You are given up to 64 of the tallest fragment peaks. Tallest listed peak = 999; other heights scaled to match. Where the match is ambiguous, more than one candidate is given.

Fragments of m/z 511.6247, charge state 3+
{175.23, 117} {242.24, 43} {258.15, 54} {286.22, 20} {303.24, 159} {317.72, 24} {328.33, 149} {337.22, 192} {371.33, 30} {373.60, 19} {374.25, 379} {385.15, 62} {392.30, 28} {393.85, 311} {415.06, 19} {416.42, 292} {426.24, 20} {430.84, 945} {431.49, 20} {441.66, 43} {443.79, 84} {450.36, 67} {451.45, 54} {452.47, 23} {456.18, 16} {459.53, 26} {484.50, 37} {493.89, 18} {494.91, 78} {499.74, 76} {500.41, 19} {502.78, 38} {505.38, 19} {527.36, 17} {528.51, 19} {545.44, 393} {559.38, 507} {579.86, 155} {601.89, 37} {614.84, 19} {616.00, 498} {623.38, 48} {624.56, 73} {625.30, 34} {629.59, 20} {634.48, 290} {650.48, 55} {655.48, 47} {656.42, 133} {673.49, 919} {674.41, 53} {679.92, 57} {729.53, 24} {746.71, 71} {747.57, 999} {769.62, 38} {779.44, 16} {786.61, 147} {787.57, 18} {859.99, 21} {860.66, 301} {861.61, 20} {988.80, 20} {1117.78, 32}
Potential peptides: {"[TMTpro]-AEELIQEIQR": "very strong"}
Molecular formula: C60[13C]7H114N16[15N]2O22; Error: -0.5 ppm; Matched intensity: 80%; Bond coverage: 8 of 9; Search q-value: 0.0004; Precursor neutral mass: 1531.852 Da
Explained peaks: 175.23: y1 | 303.24: y2 | 416.42: y3 | 545.44: y4 | 673.49: y5 | 337.22: y5++ | 786.61: y6 | 393.85: y6++ | 450.36: y7++ | 505.38: b2 | 634.48: b3 | 747.57: b4 | 860.66: b5 | 430.84: b5++ | 988.80: b6 | 494.91: b6++ | 1117.78: b7 | 559.38: b7++ | 616.00: b8++ | 679.92: b9++ | 286.22: y2-NH3 | 655.48: y5-H2O | 656.42: y5-NH3 | 328.33: y5-H2O++ | 729.53: b4-H2O | 674.41: y5 isotope | 787.57: y6 isotope | 861.61: b5 isotope

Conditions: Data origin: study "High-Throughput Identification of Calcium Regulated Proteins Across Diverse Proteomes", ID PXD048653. Organism: Homo sapiens. Sample details: strain: HEK293T; material: cell lysate, soluble fraction after heating; treatment: thermal gradient 42-62 °C (PISA). Proteins were digested with trypsin. For these measurements the instrument was Orbitrap Eclipse and fragmentation was done by CID. Fragment m/z values are accurate only to about 0.5.